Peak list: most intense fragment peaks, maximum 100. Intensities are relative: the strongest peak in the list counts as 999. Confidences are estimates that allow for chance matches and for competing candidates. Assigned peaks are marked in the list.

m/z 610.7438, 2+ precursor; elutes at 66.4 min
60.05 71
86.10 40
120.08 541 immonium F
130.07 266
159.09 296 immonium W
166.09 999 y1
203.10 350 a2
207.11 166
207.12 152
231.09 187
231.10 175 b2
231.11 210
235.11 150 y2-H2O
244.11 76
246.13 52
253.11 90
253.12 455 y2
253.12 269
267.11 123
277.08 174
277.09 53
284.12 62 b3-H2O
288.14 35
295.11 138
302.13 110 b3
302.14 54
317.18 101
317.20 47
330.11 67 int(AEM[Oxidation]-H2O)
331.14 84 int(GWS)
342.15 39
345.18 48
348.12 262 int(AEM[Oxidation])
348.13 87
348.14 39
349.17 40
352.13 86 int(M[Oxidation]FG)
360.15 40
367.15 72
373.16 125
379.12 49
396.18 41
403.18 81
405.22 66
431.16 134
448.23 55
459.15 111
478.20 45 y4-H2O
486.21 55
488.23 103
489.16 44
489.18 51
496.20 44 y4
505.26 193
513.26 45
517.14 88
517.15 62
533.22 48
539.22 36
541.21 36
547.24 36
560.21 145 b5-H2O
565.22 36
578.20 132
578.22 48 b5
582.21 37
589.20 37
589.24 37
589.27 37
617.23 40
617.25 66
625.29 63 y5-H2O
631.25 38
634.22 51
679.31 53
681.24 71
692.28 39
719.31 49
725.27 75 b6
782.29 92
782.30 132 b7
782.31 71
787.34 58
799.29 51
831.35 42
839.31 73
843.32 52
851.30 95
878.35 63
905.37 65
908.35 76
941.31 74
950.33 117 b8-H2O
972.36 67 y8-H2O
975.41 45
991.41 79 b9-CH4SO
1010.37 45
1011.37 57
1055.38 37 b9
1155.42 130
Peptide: TEAEM[Oxidation]FGWSF
Confidence in the match: 0.99
Modifications: oxidation on M5; Chemical formula: C56H73N11O18S; Precursor error: -10.3 ppm; Explained intensity: 43%; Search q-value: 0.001; From protein: Inactive C-alpha-formylglycine-generating enzyme 2 (SUMF2, Q8NBJ7); Residues: 85-94; Taxon: Homo sapiens; Precursor neutral mass: 1219.473 Da; Residues the ladder does not order: T1-E2, E4-M5

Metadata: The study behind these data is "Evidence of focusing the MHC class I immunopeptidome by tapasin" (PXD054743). The sample under study is from Homo sapiens. Sample details: strain: LCL 721.220; material: B-lymphoblast cell line; genotype: HLA-B*44:05 W147A mutant with tapasin; extract: MHC class I immunoaffinity purified peptides, acid eluted; fraction: 3. No protease was used to prepare these peptides. Data were collected on TripleTOF 5600.